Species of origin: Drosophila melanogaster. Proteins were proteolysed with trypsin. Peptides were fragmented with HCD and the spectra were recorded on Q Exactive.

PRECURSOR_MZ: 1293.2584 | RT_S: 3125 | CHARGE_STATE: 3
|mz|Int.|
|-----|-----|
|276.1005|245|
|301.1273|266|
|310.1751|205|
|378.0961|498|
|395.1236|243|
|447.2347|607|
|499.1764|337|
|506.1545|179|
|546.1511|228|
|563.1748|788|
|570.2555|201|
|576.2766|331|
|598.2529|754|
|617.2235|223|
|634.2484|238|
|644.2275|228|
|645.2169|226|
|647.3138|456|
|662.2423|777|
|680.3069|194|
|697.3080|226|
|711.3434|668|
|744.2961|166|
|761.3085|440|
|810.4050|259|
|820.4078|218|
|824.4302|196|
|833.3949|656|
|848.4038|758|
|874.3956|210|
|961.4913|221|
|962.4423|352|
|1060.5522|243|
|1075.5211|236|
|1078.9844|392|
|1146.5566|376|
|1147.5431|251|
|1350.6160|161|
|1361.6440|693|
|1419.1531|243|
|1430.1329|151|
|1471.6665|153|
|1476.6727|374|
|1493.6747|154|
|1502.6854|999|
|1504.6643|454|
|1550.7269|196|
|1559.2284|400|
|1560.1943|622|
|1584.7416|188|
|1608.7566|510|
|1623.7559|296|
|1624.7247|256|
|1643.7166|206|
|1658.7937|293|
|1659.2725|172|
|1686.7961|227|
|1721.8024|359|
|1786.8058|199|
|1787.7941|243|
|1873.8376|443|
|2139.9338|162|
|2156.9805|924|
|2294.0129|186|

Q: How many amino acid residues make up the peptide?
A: 32 residues long.

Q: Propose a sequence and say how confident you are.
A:
  DDM[Oxidation]QGVVLPAHYEIHPWSYFDSQALEWAEHYK 0.99

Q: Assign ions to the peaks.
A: 310.1751 y2 +YK, 447.2347 y3 +H, 576.2766 y4 +E, 647.3138 y5 +A, 833.3949 y6 +W, 962.4423 y7 +E, 1075.5211 y8 +L, 1146.5566 y9 +A, 1361.6440 y11 +SQ, 1476.6727 y12 +D, 1623.7559 y13 +F, 1786.8058 y14 +Y, 1873.8376 y15 +S, 2156.9805 y17 +PW, 1078.9844 y17^2, 2294.0129 y18 +H, 1502.6854 y24^2, 1559.2284 y25^2 +L, 1608.7566 y26^2 +V, 1686.7961 y28^2 +GV, 378.0961 b3 +DDM[Oxidation], 506.1545 b4 +Q, 563.1748 b5 +G, 662.2423 b6 +V, 761.3085 b7 +V, 874.3956 b8 +L, 1471.6665 b13, 1584.7416 b14 +I, 1721.8024 b15 +H, 2139.9338 y17-17, 1493.6747 y24-18^2, 1550.7269 y25-17^2, 499.1764 b5-64, 546.1511 b5-17, 644.2275 b6-18, 645.2169 b6-17, 744.2961 b7-17, 634.2484 a6, 276.1005 int M[Oxidation]Q, 301.1273 int HY, 711.3434 int PAHYEI, 1787.7941 y14 M+1

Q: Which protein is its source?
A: Larval serum protein 2 (Lsp2, Q24388), residues 152 to 183.